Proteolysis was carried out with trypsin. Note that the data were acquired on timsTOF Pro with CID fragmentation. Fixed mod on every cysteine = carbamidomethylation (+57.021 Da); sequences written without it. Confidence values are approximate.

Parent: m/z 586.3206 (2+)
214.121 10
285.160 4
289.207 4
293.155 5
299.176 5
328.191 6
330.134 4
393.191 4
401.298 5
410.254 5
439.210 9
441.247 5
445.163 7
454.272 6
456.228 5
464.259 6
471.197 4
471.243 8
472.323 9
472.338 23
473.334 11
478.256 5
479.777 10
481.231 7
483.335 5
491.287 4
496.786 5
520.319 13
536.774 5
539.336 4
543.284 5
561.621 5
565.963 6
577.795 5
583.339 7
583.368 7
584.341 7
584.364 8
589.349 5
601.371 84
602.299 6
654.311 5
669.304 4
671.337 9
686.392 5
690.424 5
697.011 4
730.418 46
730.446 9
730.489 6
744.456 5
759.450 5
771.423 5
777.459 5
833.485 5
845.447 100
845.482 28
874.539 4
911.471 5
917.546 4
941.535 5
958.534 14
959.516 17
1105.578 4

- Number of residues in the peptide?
  It has 11 residues.

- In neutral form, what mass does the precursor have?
  Applying (m/z − 1.00728) × 2 yields 1170.627 Da.

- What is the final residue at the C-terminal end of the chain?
  R, that is, arginine.

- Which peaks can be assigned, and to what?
  401.30 (y3+) | 472.32 (y4+) | 601.37 (y5+) | 730.42 (y6+) | 845.45 (y7+) | 958.53 (y8+) | 479.78 (y8++) | 214.12 (b3+) | 583.37 (y5-H2O+) | 584.34 (y5-NH3+) | 328.19 (internal-VID) | 330.13 (internal-EEA) | 445.16 (internal-DEEA)

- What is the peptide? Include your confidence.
  GGVIDEEALLR (confidence 0.99)

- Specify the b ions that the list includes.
  b3.

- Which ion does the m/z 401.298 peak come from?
  m/z 401.298 corresponds to y3+, i.e. the last 3 residues (LLR), charge 1+.

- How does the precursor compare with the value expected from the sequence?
  The error is +1.9 ppm relative to the theoretical m/z of 586.3195.